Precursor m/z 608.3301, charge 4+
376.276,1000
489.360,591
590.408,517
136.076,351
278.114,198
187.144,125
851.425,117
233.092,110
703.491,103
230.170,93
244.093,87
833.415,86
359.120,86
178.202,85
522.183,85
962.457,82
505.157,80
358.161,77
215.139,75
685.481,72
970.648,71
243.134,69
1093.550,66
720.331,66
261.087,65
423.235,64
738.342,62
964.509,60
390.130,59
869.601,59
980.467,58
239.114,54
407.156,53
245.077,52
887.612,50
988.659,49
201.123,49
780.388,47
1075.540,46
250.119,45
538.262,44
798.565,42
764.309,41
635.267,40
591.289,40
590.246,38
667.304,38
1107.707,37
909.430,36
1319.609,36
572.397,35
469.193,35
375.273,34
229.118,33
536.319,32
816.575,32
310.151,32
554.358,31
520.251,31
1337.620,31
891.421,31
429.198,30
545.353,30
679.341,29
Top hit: YNEDLELEDAIHTAILTLK(+229.16) - 99%
Modifications: a TMT 6/10/11-plex tag on K19
Monoisotopic mass: 2429.2893 Da
Error: +0.8 ppm
Protein: Proteasome subunit alpha type-2 (Psma2, P49722)
Residues: 178-196
Protein's organism: Mus musculus
Measured neutral mass: 2429.291 Da
Order not shown by the fragments: Y1-N2, L7-H12
Peak identities:
  136.076 immonium Y
  187.144 int. LT-CO
  201.123 int. DL-CO
  215.139 int. LT
  229.118 int. DL
  230.170 tag ion
  239.114 int. HT
  243.134 int. LE
  244.093 int. NE
  245.077 int. ED
  250.119 a2
  261.087 b2-NH3
  278.114 b2
  310.151 int. HTA
  358.161 int. EDL
  359.120 int. NED
  376.276 y1
  390.130 b3-NH3
  407.156 b3
  423.235 int. AIHT
  429.198 int. LEDA
  489.360 y2
  505.157 b4-NH3
  522.183 b4
  554.358 y8-H2O++
  572.397 y3-H2O
  590.408 y3
  635.267 b5
  685.481 y4-H2O
  703.491 y4
  764.309 b6
  798.565 y5-H2O
  816.575 y5
  869.601 y6-H2O
  887.612 y6
  970.648 y7-H2O
  988.659 y7
  1107.707 y8-H2O

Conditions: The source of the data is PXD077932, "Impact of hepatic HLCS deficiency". Organism of origin: Mus musculus. The sample: run type: fraction series; material: liver; genotype: Hlcs floxed; time: 24 h fasted; tmt mix: eGFP-injected control and iCre-injected Hlcs liver knockout; fraction: 2. Enzyme used for proteolysis: trypsin. MS/MS on Orbitrap Fusion Lumos, fragmentation by HCD.